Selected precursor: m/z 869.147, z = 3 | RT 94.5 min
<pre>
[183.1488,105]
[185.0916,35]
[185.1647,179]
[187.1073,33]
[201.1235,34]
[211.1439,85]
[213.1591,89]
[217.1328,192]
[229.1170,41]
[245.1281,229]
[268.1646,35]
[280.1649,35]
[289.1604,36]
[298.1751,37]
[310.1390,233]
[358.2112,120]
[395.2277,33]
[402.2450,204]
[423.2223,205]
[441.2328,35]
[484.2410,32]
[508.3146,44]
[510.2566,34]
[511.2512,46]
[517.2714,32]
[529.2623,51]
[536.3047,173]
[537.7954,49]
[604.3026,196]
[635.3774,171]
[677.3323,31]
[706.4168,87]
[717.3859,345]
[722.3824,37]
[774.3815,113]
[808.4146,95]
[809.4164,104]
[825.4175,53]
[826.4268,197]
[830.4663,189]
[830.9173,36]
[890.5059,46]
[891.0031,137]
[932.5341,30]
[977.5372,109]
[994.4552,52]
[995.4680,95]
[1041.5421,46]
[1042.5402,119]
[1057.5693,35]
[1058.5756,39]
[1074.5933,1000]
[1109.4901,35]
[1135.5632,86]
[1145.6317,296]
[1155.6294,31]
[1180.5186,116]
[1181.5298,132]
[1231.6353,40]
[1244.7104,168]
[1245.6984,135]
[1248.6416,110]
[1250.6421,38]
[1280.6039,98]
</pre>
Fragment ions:
  289.1604 y2 +NR
  402.2450 y3 +I
  517.2714 y4 +D
  604.3026 y5 +S
  717.3859 y6 +L
  830.4663 y7 +L
  977.5372 y8 +F
  1074.5933 y9 +P
  537.7954 y9++
  1145.6317 y10 +A
  1244.7104 y11 +V
  890.5059 y16++
  213.1591 b2 +VI
  529.2623 b5 +DSN
  826.4268 b8 +PLS
  1135.5632 b11 +PPD
  1248.6416 b12 +L
  1057.5693 y9-NH3
  511.2512 b5-H2O
  808.4146 b8-H2O
  185.1647 a2
  183.1488 internal PL-CO
  185.0916 internal SP
  201.1235 internal LS
  211.1439 internal PL
  217.1328 internal PF-CO
  229.1170 internal ID
  245.1281 internal PF
  268.1646 internal VAP
  280.1649 internal PLS-H2O
  298.1751 internal PLS
  310.1390 internal PPD
  358.2112 internal PFL
  395.2277 internal PLSP
  423.2223 internal PPDL
  536.3047 internal PPDLI
  635.3774 internal PPDLIV
  1058.5756 y9-NH3 13C
Top hit: VIDSNPLSPPDLIVAPFLLSDINR
Probability: 99%
Could also be: n/a
Elemental formula: C119H193N29O36; Matched intensity: 75%; Cleavages seen: 15 of 23; Stretches of unproven order: V1-I2, D3-N5, P6-S8, P9-D11, N23-R24

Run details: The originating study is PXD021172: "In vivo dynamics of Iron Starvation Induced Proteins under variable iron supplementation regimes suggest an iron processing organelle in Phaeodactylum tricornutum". This sample is of Phaeodactylum tricornutum origin. Conditions of this sample: material: cells. Cleavage enzyme: trypsin. Instrument of acquisition: Q Exactive Plus.